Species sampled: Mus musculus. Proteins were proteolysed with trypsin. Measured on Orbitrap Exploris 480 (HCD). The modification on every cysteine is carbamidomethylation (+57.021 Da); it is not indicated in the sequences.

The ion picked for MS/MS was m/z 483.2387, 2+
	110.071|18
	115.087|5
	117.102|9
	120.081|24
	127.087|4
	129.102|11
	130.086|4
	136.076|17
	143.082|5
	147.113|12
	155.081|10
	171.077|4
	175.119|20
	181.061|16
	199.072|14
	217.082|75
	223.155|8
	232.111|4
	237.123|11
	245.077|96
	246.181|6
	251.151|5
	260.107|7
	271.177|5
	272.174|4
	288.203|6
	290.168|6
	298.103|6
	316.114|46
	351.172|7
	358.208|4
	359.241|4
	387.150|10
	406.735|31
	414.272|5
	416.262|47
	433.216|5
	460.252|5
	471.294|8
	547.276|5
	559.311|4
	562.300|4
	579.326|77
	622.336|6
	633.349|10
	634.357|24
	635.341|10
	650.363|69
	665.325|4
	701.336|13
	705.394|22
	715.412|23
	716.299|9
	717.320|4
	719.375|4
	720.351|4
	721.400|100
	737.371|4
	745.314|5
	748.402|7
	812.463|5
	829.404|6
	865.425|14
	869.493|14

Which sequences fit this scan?
DEAAYGALR
P(correct): 0.99

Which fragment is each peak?
721.400,y7
245.077,b2
579.326,y5
217.082,a2
650.363,y6
416.262,y4
316.114,b3
175.119,y1
136.076,Y immonium
387.150,b4
290.168,y5++
288.203,y2
298.103,b3-H2O
115.087,int(AA-CO)
271.177,y2-NH3
143.082,int(AA)
359.241,y3
562.300,y5-NH3
Likely co-fragmented peptide: VCAYGPGLK [z=2] - y1 147.113, b2 260.107, y4 414.272, y5 471.294, y6 634.357, y7 705.394, y8 865.425